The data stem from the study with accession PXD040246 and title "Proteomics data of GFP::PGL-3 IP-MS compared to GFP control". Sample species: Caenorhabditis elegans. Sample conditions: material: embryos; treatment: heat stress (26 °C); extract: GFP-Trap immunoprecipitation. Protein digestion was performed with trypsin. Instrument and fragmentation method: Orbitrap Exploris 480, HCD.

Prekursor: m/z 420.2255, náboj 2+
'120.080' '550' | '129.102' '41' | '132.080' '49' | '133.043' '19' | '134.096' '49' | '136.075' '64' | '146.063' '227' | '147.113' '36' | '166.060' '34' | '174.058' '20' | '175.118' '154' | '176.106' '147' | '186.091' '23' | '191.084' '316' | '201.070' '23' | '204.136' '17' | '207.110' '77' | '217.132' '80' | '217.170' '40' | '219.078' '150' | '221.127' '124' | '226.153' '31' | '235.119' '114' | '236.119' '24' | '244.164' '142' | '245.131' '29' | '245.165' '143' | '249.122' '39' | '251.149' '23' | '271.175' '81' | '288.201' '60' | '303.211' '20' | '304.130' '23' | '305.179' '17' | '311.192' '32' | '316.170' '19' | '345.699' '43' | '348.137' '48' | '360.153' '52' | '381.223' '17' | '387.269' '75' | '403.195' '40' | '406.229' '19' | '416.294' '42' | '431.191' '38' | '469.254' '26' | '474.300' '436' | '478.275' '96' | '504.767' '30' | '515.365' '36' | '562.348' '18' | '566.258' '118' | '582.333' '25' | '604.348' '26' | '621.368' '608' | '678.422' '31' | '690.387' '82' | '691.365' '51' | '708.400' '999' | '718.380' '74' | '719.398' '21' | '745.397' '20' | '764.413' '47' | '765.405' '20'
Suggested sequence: MSFSVLR, 0.99
Modifications: none
Chemical formula: C37H62N10O10S
Theoretical neutral mass: 838.4371 Da
Bond coverage: 6 of 6
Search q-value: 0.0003
Source protein: RING-type domain-containing protein (CELE_R74.8, O45722)
Location: 380-386
Taxon: Caenorhabditis elegans
Order not shown by the fragments: none
Fragment matches:
'120.080' '550' = imm F | '129.102' '41' = none | '132.080' '49' = none | '133.043' '19' = none | '134.096' '49' = none | '136.075' '64' = none | '146.063' '227' = none | '147.113' '36' = none | '166.060' '34' = none | '174.058' '20' = none | '175.118' '154' = y1 | '176.106' '147' = none | '186.091' '23' = none | '191.084' '316' = a2 | '201.070' '23' = b2-H2O | '204.136' '17' = none | '207.110' '77' = none | '217.132' '80' = none | '217.170' '40' = none | '219.078' '150' = b2 | '221.127' '124' = none | '226.153' '31' = none | '235.119' '114' = none | '236.119' '24' = none | '244.164' '142' = none | '245.131' '29' = none | '245.165' '143' = none | '249.122' '39' = none | '251.149' '23' = none | '271.175' '81' = y2-NH3 | '288.201' '60' = y2 | '303.211' '20' = none | '304.130' '23' = none | '305.179' '17' = none | '311.192' '32' = none | '316.170' '19' = none | '345.699' '43' = y6-H2O 2+ | '348.137' '48' = b3-H2O | '360.153' '52' = none | '381.223' '17' = none | '387.269' '75' = y3 | '403.195' '40' = none | '406.229' '19' = none | '416.294' '42' = none | '431.191' '38' = none | '469.254' '26' = none | '474.300' '436' = y4 | '478.275' '96' = none | '504.767' '30' = none | '515.365' '36' = none | '562.348' '18' = none | '566.258' '118' = none | '582.333' '25' = none | '604.348' '26' = none | '621.368' '608' = y5 | '678.422' '31' = none | '690.387' '82' = y6-H2O | '691.365' '51' = none | '708.400' '999' = y6 | '718.380' '74' = none | '719.398' '21' = none | '745.397' '20' = none | '764.413' '47' = none | '765.405' '20' = none